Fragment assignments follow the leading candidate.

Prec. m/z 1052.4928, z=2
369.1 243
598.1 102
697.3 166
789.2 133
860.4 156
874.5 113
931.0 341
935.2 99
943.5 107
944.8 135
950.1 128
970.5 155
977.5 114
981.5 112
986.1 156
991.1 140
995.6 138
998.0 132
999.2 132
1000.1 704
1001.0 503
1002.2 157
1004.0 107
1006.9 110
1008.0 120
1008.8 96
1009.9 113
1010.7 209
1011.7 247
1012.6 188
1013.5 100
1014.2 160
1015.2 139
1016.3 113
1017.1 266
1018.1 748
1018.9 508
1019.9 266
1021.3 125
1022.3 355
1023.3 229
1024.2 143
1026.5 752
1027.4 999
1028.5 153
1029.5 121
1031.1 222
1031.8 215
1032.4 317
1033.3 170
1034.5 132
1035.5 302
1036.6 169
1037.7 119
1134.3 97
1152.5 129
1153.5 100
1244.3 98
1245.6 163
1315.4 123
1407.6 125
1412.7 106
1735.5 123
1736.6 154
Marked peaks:
931.0 → y15++
369.1 → y3
697.3 → y6
860.4 → y7
1736.6 → b14 iso1
789.2 → b7
1152.5 → y9
1407.6 → b11
1735.5 → b14
1315.4 → y10
874.5 → y14++
598.1 → y5
1153.5 → y9 iso1
935.2 → b8-NH3
1244.3 → b10
Proposed sequence: (+57.02)-SVLGNNFYEYYVNDPPR, 40%; or another sequence or form, 60%
Neutral mass: 2102.971 Da

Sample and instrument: Recorded for this sample: material: liver. Proteolysis was carried out with trypsin. Method used for fragmentation: CID. Low-resolution MS/MS; allow 0.5 m/z on fragment masses.